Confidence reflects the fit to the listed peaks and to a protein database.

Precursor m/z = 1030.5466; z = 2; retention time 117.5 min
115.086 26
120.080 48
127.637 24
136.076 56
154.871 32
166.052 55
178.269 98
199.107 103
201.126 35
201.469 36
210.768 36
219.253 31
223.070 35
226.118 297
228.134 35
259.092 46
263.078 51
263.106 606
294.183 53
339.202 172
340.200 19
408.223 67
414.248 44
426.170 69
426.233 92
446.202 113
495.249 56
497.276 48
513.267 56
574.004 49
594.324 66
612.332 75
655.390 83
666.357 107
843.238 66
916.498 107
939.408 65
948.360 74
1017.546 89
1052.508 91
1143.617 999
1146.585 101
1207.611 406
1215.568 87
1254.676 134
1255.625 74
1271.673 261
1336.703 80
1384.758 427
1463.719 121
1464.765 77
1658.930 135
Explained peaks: 136.076 is immonium Y; 226.118 is b2+; 228.134 is internal-GAV; 339.202 is b3+; 408.223 is b4-H2O+; 414.248 is y4-CH4SO+; 426.233 is b4+; 513.267 is b5+; 594.324 is b6-H2O+; 612.332 is b6+; 655.390 is y7-CH4SO+; 1143.617 is y11-CH4SO+; 1207.611 is y11+; 1271.673 is y12-CH4SO+; 1384.758 is y13-CH4SO+
First choice: PQLSSVIQPLYDIGAVGM[Oxidation]R
Confidence: probable
PTMs: oxidation on M18 | Chemical formula: C91H150N24O28S | Calculated mass: 2059.0772 Da | Precursor mass error: +0.7 ppm | Matched intensity: 50% | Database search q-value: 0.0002 | Taxon: Staphylococcus aureus | Observed mass: 2059.079 Da | Residues the ladder does not order: P1-Q2, I7-Q8, P9-R19

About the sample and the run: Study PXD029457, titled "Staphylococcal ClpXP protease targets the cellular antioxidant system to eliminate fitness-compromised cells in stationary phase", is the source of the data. Derived from Staphylococcus aureus. Proteins were digested with trypsin. Spectra were acquired on Orbitrap Fusion Lumos.